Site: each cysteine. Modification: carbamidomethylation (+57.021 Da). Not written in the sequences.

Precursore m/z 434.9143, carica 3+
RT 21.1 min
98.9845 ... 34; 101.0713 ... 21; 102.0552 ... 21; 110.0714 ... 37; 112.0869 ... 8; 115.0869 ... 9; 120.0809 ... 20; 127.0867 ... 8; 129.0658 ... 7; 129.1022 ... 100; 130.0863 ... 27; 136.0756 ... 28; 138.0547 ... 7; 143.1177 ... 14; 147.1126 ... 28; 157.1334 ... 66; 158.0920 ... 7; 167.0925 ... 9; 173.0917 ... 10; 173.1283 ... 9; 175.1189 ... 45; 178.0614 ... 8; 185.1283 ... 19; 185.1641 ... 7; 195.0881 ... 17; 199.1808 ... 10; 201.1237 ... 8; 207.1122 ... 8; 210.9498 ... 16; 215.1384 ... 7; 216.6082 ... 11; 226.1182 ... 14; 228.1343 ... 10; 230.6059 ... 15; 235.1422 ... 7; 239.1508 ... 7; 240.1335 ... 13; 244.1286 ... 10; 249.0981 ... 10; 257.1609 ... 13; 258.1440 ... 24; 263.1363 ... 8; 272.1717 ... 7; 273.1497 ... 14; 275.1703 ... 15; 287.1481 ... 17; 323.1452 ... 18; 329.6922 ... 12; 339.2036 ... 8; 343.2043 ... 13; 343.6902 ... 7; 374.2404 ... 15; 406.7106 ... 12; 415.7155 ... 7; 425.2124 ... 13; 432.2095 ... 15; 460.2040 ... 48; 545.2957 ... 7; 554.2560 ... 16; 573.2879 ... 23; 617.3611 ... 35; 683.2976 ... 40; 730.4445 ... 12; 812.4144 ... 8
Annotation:
101.07,immonium Q
110.07,immonium H
129.10,y_1-H2O
130.09,y_1-NH3
147.11,y_1
167.09,a_2
195.09,b_2
226.12,internal-GSV-H2O
230.61,b_4++
244.13,internal-GSV
257.16,y_2-H2O
258.14,y_2-NH3
275.17,y_2
287.15,b_5++
323.15,b_3
343.69,b_6++
374.24,y_3
406.71,b_8-H2O++
415.72,b_8++
432.21,a_4
460.20,b_4
545.30,a_5
573.29,b_5
617.36,y_6
730.44,y_7
812.41,b_8-H2O
Top hit: GHQHLIGSVVQK
How sure: secure, 99%
Modifications: none; Share of listed intensity explained: 49%; Cleavages seen: 9 of 11; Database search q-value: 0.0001; Precursor neutral mass: 1301.721 Da

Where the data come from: Source species: Moorella thermoacetica ATCC 39073. Sample conditions: strain: ATCC 39073; material: spores; treatment: sporulation at 55 °C; medium: meat liver agar; extract: total spore protein extract. Proteins were proteolysed with trypsin. Setup: Exactive Plus, HCD.